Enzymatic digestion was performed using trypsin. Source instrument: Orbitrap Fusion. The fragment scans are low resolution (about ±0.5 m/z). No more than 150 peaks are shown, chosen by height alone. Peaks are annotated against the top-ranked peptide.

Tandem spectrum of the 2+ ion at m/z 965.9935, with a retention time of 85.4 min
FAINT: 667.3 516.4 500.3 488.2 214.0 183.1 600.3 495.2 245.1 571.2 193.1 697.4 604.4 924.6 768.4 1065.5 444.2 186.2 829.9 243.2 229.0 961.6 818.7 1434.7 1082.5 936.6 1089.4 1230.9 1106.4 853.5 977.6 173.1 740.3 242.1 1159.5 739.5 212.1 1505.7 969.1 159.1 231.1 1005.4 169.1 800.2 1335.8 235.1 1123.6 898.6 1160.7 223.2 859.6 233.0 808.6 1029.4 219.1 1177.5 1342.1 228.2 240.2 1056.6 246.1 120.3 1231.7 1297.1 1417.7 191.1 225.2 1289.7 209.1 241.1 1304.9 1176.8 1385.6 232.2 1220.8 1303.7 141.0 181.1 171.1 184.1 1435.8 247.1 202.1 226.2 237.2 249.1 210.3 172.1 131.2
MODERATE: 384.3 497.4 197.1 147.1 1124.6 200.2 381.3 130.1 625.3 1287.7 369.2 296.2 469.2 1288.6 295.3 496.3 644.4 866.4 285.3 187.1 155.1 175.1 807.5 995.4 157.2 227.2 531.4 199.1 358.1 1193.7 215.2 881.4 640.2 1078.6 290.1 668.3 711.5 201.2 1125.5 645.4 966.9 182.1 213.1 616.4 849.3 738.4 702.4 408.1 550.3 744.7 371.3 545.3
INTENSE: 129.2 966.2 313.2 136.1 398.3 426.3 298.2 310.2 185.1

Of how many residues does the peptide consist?
Residues: 16.

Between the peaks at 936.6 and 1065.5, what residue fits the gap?
They sit 128.9 apart, and that matches glutamate (E) (residue mass 129.0).

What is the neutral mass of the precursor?
(m/z − 1.00728) × 2 = 1929.972 Da.

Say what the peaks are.
y1 +K: 147.1
y2 +Y: 310.2
y3 +A: 381.3
y4 +D: 496.3
y5 +E: 625.3
y6 +I: 738.4
y7 +Q: 866.4
y8 +E: 995.4
y9 +E: 1124.6
y10 +Y: 1287.7
y11 +F: 1434.7
y12 +A: 1505.7
b2 +KA: 200.2
b3 +L: 313.2
b4 +I: 426.3
b5 +A: 497.4
b7 +FY: 807.5
b8 +E: 936.6
b9 +E: 1065.5
b10 +Q: 1193.7
b12 +IE: 1435.8
y1-H2O: 129.2
b2-H2O: 182.1
b3-H2O: 295.3
b3-NH3: 296.2
a3: 285.3
a6: 616.4
b6 or y10²⁺: 644.4
Y immonium: 136.1
b7 13C: 808.6
y9 13C: 1125.5
y10 13C: 1288.6

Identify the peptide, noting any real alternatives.
KALIAFYEEQIEDAYK
Conf.: high, 99%